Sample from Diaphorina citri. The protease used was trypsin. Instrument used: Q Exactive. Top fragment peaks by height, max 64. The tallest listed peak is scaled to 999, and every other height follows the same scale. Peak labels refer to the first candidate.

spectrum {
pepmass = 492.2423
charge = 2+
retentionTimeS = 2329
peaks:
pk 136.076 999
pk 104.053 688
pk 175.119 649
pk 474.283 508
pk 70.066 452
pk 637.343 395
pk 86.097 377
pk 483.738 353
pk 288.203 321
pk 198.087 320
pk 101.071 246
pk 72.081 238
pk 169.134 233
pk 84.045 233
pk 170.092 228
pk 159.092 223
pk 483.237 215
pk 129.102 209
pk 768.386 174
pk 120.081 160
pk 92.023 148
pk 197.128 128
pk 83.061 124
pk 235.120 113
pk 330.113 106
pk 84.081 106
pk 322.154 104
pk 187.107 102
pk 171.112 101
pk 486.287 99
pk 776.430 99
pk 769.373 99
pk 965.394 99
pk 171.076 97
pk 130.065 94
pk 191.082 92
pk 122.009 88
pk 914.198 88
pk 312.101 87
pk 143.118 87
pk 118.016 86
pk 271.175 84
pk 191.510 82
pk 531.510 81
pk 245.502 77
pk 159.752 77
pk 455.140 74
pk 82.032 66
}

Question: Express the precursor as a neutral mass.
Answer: 982.470 Da, the result of (m/z minus 1.00728) times 2.

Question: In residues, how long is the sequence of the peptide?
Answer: Residues: 7.

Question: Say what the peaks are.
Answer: 175.119: y1, 288.203: y2, 474.283: y3, 637.343: y4, 768.386: y5, 271.175: y2-17, 198.087: b2-18, 330.113: b3-17, 101.071: a1, 483.237: p-18^2, 84.045: immonium Q-17, 86.097: immonium L/I, 104.053: immonium M, 136.076: immonium Y, 159.092: immonium W

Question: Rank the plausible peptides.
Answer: QSMYWIR
Reliability: 99%

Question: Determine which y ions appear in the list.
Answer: y1, y2, y3, y4 and y5.